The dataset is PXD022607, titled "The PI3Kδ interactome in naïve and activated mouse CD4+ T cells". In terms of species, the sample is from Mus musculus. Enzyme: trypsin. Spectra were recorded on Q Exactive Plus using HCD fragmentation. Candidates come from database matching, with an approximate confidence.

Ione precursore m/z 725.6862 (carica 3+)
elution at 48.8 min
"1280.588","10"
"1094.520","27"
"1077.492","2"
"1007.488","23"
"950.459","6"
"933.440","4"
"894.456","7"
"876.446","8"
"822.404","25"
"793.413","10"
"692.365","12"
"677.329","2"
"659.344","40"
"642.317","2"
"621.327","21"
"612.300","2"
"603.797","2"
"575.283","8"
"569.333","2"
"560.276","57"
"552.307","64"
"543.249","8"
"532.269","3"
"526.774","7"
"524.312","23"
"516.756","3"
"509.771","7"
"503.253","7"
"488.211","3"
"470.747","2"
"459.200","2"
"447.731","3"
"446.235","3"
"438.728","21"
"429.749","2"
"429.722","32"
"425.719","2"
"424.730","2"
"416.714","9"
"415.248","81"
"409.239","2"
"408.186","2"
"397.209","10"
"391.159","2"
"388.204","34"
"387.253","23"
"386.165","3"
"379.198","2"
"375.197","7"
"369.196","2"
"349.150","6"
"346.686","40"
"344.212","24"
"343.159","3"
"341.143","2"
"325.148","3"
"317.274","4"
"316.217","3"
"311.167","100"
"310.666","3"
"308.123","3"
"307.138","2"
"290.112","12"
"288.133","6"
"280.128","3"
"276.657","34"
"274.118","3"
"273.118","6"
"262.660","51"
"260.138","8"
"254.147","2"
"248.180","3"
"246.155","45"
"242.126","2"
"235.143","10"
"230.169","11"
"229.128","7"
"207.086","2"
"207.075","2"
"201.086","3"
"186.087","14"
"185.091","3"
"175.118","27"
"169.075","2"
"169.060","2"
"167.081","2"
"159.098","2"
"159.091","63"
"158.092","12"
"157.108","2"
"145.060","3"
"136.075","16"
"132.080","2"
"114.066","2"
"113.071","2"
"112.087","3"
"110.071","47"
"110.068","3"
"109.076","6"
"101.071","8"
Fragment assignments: no assignments
Peptide matches: not identified
Precursor neutral mass: 2174.037 Da